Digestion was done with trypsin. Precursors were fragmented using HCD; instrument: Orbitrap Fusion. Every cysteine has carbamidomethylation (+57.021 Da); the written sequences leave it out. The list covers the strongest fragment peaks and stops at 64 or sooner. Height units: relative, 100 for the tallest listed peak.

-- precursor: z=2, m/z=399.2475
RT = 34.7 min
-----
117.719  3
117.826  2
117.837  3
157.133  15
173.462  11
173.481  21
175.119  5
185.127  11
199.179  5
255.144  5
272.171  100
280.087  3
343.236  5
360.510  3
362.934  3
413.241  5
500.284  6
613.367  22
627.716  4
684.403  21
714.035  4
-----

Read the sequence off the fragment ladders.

The precursor is at m/z 399.2475, its charge is 2+, and its neutral mass is 796.480 Da.

y ladder, starting at 19.018 for water plus a proton, read from the C-terminus:
y1 175.119: +156.101 = R
y2 272.171: +97.052 = P
y4 500.284: +228.113 = a gap that could be D + L/I, or E + V, or M + P
y5 613.367: +113.083 = L/I
y6 684.403: +71.036 = A
Taking the last y ion from MH+ leaves 113.08 = L/I

Together the steps give LAL{228.113}PR, with each open stretch written as its mass. L stands for leucine or isoleucine, which have the same mass.

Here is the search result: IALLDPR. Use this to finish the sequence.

Gap 228.113 -> LD (228.111)
The peptide's calculated mass is 796.481 Da.

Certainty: 0.98
Assigned peaks:
175.119: y1 +R
272.171: y2 +P
500.284: y4 +LD
613.367: y5 +L
684.403: y6 +A
185.127: b2 +IA
255.144: y2-17
157.133: a2
413.241: int ALLD